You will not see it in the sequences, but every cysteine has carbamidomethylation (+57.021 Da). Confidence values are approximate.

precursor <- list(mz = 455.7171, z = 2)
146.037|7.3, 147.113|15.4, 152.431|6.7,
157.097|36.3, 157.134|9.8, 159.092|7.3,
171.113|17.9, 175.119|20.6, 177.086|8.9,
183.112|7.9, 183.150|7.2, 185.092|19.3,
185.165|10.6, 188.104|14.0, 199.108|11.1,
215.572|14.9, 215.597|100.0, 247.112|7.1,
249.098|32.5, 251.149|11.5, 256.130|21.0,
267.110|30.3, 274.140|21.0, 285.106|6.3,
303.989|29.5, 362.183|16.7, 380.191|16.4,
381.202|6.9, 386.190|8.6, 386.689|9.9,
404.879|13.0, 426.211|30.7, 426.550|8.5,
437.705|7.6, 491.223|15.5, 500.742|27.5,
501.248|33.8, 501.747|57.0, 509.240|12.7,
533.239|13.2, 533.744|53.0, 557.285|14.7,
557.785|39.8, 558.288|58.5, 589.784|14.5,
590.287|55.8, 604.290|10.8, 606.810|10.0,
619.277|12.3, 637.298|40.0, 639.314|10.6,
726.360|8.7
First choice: EHLEQPTG [98%]
Elemental formula: C38H59N11O15
Monoisotopic mass: 909.4192 Da
Precursor mass error: +0.5 ppm
Bonds covered: 5 of 7
Source protein: Hypoxia up-regulated protein 1 (HYOU1, A0A3Q1MJM1)
Taxon: Bos taurus
Order taken from the database: E1-H2, T7-G8
Peaks accounted for:
177.086  y2
249.098  b2-H2O
256.130  y3-H2O
267.110  b2
274.140  y3
362.183  b3-H2O
380.191  b3
491.223  b4-H2O
509.240  b4
619.277  b5-H2O
637.298  b5

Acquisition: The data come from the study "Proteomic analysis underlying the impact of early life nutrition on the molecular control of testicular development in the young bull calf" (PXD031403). Material from Bos taurus was analysed. Sample conditions: material: testes parenchyma. The enzyme used for digestion was trypsin. The spectra come from Q Exactive, and fragmentation was by HCD.